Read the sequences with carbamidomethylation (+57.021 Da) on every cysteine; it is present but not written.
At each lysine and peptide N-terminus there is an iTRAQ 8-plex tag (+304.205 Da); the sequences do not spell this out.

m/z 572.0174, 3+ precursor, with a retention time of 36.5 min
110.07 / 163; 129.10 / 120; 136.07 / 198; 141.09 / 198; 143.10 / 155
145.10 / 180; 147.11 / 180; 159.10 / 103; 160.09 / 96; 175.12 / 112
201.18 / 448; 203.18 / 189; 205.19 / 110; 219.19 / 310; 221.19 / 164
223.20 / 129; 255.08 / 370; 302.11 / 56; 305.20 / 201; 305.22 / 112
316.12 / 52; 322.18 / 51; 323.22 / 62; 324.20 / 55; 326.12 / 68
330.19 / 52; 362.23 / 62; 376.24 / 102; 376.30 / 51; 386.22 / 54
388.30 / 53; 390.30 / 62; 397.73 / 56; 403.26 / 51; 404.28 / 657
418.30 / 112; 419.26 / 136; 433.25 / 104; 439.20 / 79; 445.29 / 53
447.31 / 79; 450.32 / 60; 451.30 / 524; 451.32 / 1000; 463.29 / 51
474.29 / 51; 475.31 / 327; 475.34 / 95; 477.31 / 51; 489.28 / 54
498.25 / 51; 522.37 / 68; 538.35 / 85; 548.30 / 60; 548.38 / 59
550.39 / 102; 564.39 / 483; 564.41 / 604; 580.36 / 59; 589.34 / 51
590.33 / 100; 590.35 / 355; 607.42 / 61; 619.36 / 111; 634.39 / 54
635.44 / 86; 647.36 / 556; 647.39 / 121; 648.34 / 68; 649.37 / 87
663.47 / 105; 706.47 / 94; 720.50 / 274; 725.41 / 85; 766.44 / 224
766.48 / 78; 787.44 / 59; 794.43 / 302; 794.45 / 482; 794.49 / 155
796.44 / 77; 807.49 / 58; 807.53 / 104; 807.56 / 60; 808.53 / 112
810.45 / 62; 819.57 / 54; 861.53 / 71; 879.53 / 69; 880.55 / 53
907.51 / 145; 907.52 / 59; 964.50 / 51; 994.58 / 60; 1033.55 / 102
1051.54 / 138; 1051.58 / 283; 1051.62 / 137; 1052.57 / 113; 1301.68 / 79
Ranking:
#1 VAN[Deamidated]GFLSGVLK [very high, 99%]
Mods: deamidation on N3 | Chemical formula: C65[13C]14H132N18[15N]2O21 | Monoisotopic mass: 1713.0286 Da | Mass error: +1.0 ppm | Protein's organism: Arachis hypogaea | Observed mass: 1713.030 Da
Fragment annotation: 451.32 y1, 404.28 b1, 564.41 y2, 647.36 b4, 590.35 b3, 475.31 b2, 794.43 b5, 1051.58 b8, 720.50 y4, 766.44 a5, 663.47 y3, 807.53 y5, 1033.55 b8-H2O, 879.53 a6, 907.52 b6

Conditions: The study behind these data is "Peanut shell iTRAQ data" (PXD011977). The sample under study is from Arachis hypogaea. Experimental condition: run type: fraction series; material: shell; extract: high-pH reversed-phase peptide fraction; itraq channels: mixed treatment conditions. The peptides result from digestion with trypsin. Mass spectrometer: TripleTOF 5600.